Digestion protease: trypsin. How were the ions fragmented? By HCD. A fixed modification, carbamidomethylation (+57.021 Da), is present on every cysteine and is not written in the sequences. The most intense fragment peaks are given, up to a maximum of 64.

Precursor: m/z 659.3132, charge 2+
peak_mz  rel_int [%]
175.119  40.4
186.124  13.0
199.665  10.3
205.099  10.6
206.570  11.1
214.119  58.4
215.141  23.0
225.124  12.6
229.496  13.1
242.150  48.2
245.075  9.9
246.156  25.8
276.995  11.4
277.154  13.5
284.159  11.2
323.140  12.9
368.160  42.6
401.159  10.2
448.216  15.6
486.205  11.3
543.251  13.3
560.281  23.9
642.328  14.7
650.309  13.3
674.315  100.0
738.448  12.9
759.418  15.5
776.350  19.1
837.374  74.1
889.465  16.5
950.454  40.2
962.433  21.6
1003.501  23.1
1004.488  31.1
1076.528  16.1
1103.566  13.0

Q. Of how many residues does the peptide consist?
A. A total of 11 residues.

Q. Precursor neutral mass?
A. 1316.612 Da [(m/z − 1.00728) × 2].

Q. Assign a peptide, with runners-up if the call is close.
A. FGYLYPEGTDR
Assignment confidence: high, 99%

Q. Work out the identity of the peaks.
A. 175.119 is y1, 205.099 is b2, 368.160 is b3, 448.216 is y4, 650.309 is precursor-H2O++, 674.315 is y6, 837.374 is y7, 950.454 is y8

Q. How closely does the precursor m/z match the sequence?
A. theoretical_mz=659.3091; error=+6.2 ppm.

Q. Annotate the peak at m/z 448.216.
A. The peak at m/z 448.216 is assigned to y4, which represents the last 4 residues (GTDR), charge 1+.